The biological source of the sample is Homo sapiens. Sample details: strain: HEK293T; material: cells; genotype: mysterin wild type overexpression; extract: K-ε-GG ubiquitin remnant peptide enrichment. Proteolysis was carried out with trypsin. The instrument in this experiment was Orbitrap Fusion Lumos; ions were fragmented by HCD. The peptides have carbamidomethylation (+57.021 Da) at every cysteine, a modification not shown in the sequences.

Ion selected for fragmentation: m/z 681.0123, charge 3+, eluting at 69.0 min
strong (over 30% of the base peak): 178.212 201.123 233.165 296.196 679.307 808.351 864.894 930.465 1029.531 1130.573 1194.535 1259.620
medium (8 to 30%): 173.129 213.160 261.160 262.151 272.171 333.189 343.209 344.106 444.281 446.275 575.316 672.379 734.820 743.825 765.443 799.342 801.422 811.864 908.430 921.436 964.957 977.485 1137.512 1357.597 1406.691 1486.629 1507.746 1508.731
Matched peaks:
m/z 272.17: y2 +PR
m/z 343.21: y3 +A
m/z 672.38: y5 +SK(gg)
m/z 801.42: y6 +E
m/z 930.47: y7 +E
m/z 1029.53: y8 +V
m/z 1130.57: y9 +T
m/z 1259.62: y10 +E
m/z 1406.69: y11 +F
m/z 1507.75: y12 +T
m/z 261.16: b2 +LF
m/z 233.17: a2
Proposed peptide: LFSSVTFETVEESK(gg)APR
P(correct): 0.99
Theoretical neutral mass: 2040.0164 Da
Mass error: -0.6 ppm
Share of listed intensity explained: 37%
Cleavages seen: 11 of 16
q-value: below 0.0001
Protein match: Exportin-5 (XPO5, Q9HAV4)
Neutral mass: 2040.015 Da
Residues whose order the peaks leave open: L1-F2, S3-V5, S13-K14, P16-R17